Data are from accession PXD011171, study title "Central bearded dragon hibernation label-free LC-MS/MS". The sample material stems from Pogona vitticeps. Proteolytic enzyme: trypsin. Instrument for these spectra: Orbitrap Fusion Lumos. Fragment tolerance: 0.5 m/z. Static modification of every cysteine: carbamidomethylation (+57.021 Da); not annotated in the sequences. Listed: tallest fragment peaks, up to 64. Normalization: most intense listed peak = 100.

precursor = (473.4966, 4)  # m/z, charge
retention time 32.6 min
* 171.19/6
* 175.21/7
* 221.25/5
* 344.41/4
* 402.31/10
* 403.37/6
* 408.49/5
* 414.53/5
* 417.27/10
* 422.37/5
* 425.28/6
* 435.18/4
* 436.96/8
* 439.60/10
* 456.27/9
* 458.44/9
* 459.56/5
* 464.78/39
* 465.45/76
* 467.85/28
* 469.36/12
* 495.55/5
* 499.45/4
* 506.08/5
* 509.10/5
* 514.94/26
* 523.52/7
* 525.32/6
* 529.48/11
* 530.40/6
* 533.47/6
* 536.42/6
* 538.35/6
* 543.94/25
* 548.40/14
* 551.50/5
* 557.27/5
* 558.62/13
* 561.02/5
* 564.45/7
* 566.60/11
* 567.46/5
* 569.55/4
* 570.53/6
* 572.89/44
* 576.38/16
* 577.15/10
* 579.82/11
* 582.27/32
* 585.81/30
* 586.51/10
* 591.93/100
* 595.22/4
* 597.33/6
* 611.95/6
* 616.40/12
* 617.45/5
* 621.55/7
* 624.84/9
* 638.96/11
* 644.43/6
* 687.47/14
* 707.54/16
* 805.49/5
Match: FTTKHLNDESTSKQVR (confident, 99%)
Modifications: none; Monoisotopic mass: 1889.9595 Da; Backbone bonds with an ion: 9 of 15; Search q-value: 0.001; Organism: Pogona vitticeps; Order not fixed by the main ion series: F1-T2, L6-N7, S10-K13, Q14-V15
Ion assignments: 175.21 = y1, 402.31 = y3, 467.85 = y8++, 469.36 = precursor-H2O++++, 514.94 = y13+++, 525.32 = y9++, 543.94 = b9++, 548.40 = y14+++, 582.27 = y10++ or y15+++, 597.33 = b5-H2O, 638.96 = y11++, 707.54 = y12++, 805.49 = y7